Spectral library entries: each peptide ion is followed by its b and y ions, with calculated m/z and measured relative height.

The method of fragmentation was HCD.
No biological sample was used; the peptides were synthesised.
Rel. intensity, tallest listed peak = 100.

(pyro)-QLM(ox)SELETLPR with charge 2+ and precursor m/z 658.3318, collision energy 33
175.119:16 [y_1]
225.123:5 [b_2]
272.172:66 [y_2]
372.159:100 [b_3]
385.256:18 [y_3]
459.191:12 [b_4]
486.303:41 [y_4]
588.233:12 [b_5]
615.346:46 [y_5]
701.317:4 [b_6]
728.430:66 [y_6]
857.473:18 [y_7]
944.505:51 [y_8]
1091.540:2 [y_9]

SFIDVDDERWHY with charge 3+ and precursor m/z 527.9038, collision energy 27
182.081:41 [y_1]
235.108:22 [b_2]
319.140:3 [y_2]
348.192:2 [b_3]
395.685:4 [y_5++]
453.199:1 [y_6++]
463.219:1 [b_4]
510.712:4 [y_7++]
560.246:19 [y_8++]
562.287:1 [b_5]
617.760:56 [y_9++]
661.320:1 [y_4]
674.302:100 [y_10++]
700.815:2 [b_11++]
747.836:6 [y_11++]
790.363:3 [y_5]
905.390:3 [y_6]
1020.417:7 [y_7]
1119.485:3 [y_8]
1234.512:2 [y_9]

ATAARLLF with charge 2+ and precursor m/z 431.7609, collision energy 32
166.086:28 [y_1]
173.092:21 [b_2]
279.170:3 [y_2]
471.267:12 [b_5]
548.355:5 [y_4]
584.352:6 [b_6]
619.393:36 [y_5]
690.430:100 [y_6]
697.436:10 [b_7]
791.477:12 [y_7]

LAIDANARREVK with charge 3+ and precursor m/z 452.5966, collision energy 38
147.113:13 [y_1]
185.128:39 [b_2]
246.181:8 [y_2]
375.224:1 [y_3]
379.735:2 [y_6++]
413.233:1 [b_8++]
436.757:3 [y_7++]
472.275:100 [y_8++]
529.789:40 [y_9++]
531.325:3 [y_4]
586.331:70 [y_10++]
621.849:77 [y_11++]

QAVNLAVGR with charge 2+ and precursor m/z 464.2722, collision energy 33
175.119:12 [y_1]
200.103:24 [b_2]
232.140:27 [y_2]
299.171:18 [b_3]
331.209:37 [y_3]
402.246:83 [y_4]
515.330:44 [y_5]
629.373:100 [y_6]
728.441:92 [y_7]
799.478:23 [y_8]

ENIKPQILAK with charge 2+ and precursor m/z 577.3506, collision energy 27
147.113:19 [y_1]
218.150:29 [y_2]
244.093:40 [b_2]
331.234:12 [y_3]
357.177:17 [b_3]
399.266:5 [y_7++]
412.237:5 [b_7++]
444.318:5 [y_4]
455.808:7 [y_8++]
512.829:17 [y_9++]
669.429:100 [y_6]
797.524:33 [y_7]
823.467:12 [b_7]
910.608:14 [y_8]
936.551:12 [b_8]
1007.588:10 [b_9]

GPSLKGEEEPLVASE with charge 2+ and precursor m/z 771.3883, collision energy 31
148.060:26 [y_1]
235.092:54 [y_2]
242.114:5 [b_3]
306.130:21 [y_3]
355.198:7 [b_4]
399.703:1 [b_8++]
405.198:9 [y_4]
464.225:13 [b_9++]
483.293:7 [b_5]
512.751:100 [b_10++]
540.314:2 [b_6]
569.293:33 [b_11++]
615.335:14 [y_6]
618.827:17 [b_12++]
654.346:5 [b_13++]
669.357:7 [b_7]
697.862:2 [b_14++]
798.399:11 [b_8]
927.442:57 [b_9]
1024.495:2 [b_10]
1137.579:50 [b_11]
1236.647:27 [b_12]
1307.684:10 [b_13]

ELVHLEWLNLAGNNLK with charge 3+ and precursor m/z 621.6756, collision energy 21
147.113:3 [y_1]
243.134:2 [b_2]
260.197:1 [y_2]
308.674:2 [y_6++]
365.216:8 [y_7++]
422.238:8 [y_8++]
454.237:4 [b_7++]
478.780:1 [y_9++]
479.261:3 [b_4]
488.283:4 [y_4]
510.779:12 [b_8++]
545.304:73 [y_5]
567.801:37 [b_9++]
571.819:2 [y_10++]
592.345:2 [b_5]
616.341:100 [y_6]
624.343:27 [b_10++]
659.861:7 [b_11++]
721.388:6 [b_6]
729.425:20 [y_7]
761.412:1 [y_13++]
810.946:2 [y_14++]
843.468:23 [y_8]
858.957:2 [b_15++]
907.467:20 [b_7]
1020.551:14 [b_8]
1134.594:21 [b_9]

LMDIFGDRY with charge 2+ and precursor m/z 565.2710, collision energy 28
182.081:1 [y_1]
245.132:26 [b_2]
338.182:7 [y_2]
360.159:61 [b_3]
453.209:3 [y_3]
473.243:6 [b_4]
508.729:2 [y_8++]
510.231:39 [y_4]
620.311:1 [b_5]
657.299:81 [y_5]
770.383:25 [y_6]
885.410:100 [y_7]
1016.451:16 [y_8]